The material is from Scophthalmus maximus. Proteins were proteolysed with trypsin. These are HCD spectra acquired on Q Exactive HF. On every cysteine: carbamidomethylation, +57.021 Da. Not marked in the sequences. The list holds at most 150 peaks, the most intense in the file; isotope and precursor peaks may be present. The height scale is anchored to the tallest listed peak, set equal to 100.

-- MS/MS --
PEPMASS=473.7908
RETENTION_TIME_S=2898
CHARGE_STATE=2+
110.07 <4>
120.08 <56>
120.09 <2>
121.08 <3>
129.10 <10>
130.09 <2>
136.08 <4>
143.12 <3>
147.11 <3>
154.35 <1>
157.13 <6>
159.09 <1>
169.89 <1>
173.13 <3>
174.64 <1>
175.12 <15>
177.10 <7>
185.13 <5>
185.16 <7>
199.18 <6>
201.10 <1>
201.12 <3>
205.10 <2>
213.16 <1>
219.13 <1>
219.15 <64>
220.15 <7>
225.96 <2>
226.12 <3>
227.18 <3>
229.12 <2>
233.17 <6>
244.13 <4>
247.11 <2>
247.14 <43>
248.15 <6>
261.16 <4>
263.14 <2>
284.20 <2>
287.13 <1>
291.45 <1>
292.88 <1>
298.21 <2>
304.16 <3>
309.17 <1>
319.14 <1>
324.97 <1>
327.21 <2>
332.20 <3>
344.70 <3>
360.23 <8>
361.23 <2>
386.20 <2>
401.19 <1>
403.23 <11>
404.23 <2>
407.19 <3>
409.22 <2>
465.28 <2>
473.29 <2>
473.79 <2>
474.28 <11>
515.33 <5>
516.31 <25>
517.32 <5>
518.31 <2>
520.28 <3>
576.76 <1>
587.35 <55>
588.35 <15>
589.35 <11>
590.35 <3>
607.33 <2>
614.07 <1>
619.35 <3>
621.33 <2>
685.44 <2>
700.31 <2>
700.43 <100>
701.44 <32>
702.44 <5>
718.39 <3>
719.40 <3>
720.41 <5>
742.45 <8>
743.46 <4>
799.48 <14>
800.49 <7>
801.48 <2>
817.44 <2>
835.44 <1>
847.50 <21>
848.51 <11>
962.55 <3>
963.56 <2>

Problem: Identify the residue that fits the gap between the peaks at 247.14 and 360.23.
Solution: The difference is 113.09, which corresponds to leucine or isoleucine (L/I), residue mass 113.08.

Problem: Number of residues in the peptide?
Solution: Residues: 8.

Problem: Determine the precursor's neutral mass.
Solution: The neutral mass is 945.567 Da, from (m/z − 1.00728) × 2.

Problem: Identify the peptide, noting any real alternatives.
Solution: {"VFLALVER": "near certain"}

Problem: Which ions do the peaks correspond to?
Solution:
immonium F: 120.08
immonium F M+1: 121.08
internal-LA-CO: 157.13
y1+: 175.12
internal-LA: 185.13
internal-LV-CO: 185.16
internal-VE-CO: 201.12
internal-LV: 213.16
a2+: 219.15
a2+ M+1: 220.15
internal-VE: 229.12
internal-FL-CO: 233.17
b2+: 247.14
b2+ M+1: 248.15
internal-FL: 261.16
internal-ALV: 284.20
y2-NH3+: 287.13
internal-LAL: 298.21
y2+: 304.16
internal-FLA: 332.20
b3+: 360.23
b3+ M+1: 361.23
y3-NH3+: 386.20
y3+: 403.23
y3+ M+1: 404.23
precursor-NH3++: 465.28
y4+: 516.31
y4+ M+1: 517.32
y5+: 587.35
y5+ M+1: 588.35
y6+: 700.43
y6+ M+1: 701.44
y6+ M+2: 702.44
y7+: 847.50
y7+ M+1: 848.51

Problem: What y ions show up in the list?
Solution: y1, y2, y3, y4, y5, y6 and y7.

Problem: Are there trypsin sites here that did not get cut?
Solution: No site was missed.

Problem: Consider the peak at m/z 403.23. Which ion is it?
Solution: m/z 403.23 corresponds to y3+, i.e. the last 3 residues (VER), charge 1+.